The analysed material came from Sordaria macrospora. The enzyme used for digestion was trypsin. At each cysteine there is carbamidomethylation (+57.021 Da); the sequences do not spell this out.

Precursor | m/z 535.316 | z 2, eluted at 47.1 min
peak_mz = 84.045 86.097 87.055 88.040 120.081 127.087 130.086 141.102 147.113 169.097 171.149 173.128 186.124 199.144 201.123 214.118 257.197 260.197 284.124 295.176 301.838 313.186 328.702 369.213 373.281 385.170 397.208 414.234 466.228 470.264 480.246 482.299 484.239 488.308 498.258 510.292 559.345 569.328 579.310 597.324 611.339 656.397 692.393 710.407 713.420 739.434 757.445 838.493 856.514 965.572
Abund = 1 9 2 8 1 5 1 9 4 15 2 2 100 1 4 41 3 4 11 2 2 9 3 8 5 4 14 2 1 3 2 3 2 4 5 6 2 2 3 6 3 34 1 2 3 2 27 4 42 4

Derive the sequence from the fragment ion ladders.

The precursor's neutral mass is 1068.617 Da, given m/z 535.316 and charge 2+.

y ladder, read from the C-terminal end, beginning with water plus a proton (19.018):
y1 147.113: +128.095 = K
y2 260.197: +113.084 = L/I
y3 373.281: +113.084 = L/I
y4 488.308: +115.027 = D
y5 559.345: +71.037 = A
y6 656.397: +97.052 = P
y7 757.445: +101.048 = T
y8 856.514: +99.069 = V
From the end of the y ladder to the whole peptide (MH+): 213.11 = possibly G + R, or N + V (order not shown)

b series | from N-terminus | start H+ (1.007):
b2 214.118: +213.111 = possibly G + R, or N + V (order not shown)
b3 313.186: +99.068 = V
b4 414.234: +101.048 = T

From these steps alone: <213.111>VTPADLLK. Each L may be isoleucine.

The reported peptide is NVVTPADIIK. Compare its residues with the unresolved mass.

The gap of 213.111 is NV, calculated 213.111.
Calculated mass 1068.618 Da; observed 1068.617 Da.

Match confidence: confident
Ions assigned: 86.097 [imm L/I] | 87.055 [a1] | 88.040 [imm D] | 130.086 [y1-NH3] | 141.102 [int. PA-CO] | 147.113 [y1] | 169.097 [int. PA] | 171.149 [int. VV-CO] | 173.128 [int. VT-CO] | 186.124 [a2] | 199.144 [int. VV] | 201.123 [int. VT] | 214.118 [b2] | 260.197 [y2] | 284.124 [int. PAD] | 295.176 [b3-H2O] | 313.186 [b3] | 328.702 [y6++] | 369.213 [int. VTPA] | 373.281 [y3] | 385.170 [int. TPAD] | 397.208 [b4-NH3] | 414.234 [b4] | 488.308 [y4] | 510.292 [int. PADII] | 559.345 [y5] | 656.397 [y6] | 739.434 [y7-H2O] | 757.445 [y7] | 856.514 [y8]